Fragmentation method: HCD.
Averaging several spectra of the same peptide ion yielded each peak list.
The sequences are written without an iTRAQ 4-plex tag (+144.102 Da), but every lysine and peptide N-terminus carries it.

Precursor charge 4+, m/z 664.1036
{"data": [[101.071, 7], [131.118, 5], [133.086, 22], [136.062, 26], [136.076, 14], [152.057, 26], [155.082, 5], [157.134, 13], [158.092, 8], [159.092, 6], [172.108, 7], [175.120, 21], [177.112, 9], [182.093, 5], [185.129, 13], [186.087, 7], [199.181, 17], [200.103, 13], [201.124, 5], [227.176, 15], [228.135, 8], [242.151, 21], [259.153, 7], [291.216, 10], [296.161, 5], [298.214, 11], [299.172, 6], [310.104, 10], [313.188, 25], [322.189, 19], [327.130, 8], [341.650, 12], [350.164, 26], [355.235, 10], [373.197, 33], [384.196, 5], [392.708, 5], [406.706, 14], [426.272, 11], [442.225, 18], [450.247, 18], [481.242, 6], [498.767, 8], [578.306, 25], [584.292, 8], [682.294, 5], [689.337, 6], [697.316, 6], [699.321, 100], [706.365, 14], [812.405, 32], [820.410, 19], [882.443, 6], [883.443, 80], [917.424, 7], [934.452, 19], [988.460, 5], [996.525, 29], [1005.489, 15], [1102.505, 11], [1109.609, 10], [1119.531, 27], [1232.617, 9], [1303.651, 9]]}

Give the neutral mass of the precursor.
2652.385 Da, from (m/z − 1.00728) × 4.

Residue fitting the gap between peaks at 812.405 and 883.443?
Difference 71.038, in line with alanine (A) (residue mass 71.037).

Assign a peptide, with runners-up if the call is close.
NNPNDIAILIQAINANNQQQFR (99%)

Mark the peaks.
175.120	y1
322.189	y2
450.247	y3
578.306	y4
706.365	y5
820.410	y6
934.452	y7
1005.489	y8
1119.531	y9
1232.617	y10
1303.651	y11
259.153	b1
373.197	b2
584.292	b4
699.321	b5
812.405	b6
883.443	b7
996.525	b8
1109.609	b9
158.092	y1-NH3
689.337	y5-NH3
917.424	y7-NH3
988.460	y8-NH3
1102.505	y9-NH3
682.294	b5-NH3
157.134	int. IA-CO
172.108	int. QA-CO
185.129	int. IA
186.087	int. NA
199.181	int. IL-CO
200.103	int. QA
227.176	int. IL
228.135	int. IN
242.151	int. IQ
298.214	int. IAI
299.172	int. AIN
313.188	int. IQA
327.130	int. PND
355.235	int. LIQ
426.272	int. LIQA
101.071	Q immonium

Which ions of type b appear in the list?
b1, b2, b4, b5, b6, b7, b8 and b9.